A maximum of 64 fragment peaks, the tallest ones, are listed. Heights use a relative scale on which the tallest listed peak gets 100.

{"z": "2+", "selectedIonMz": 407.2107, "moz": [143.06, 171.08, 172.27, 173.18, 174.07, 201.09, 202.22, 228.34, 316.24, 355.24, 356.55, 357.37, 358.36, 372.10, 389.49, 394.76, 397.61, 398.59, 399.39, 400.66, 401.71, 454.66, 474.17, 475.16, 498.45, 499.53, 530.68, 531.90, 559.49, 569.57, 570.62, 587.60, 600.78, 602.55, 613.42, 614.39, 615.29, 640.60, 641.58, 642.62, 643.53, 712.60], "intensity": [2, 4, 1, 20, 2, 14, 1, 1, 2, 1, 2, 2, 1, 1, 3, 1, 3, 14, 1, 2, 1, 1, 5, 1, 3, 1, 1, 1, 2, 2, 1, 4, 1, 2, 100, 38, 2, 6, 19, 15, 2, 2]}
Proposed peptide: TVDGFFK
Confidence: 70%
Lower-ranked matches: n/a
Precursor neutral mass: 812.407 Da
Explained peaks: y4 (498.45) | y5 +D (613.42) | b2 +TV (201.09) | a2 (173.18) | parent-H2O++ (398.59) | y4 M+1 (499.53) | y5 M+1 (614.39)

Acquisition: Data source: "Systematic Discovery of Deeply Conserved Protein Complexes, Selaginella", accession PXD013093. Sample origin: Selaginella moellendorffii. Proteins were digested with trypsin. Measured on Orbitrap Fusion Lumos. Expect fragment mass errors of up to 0.5 m/z.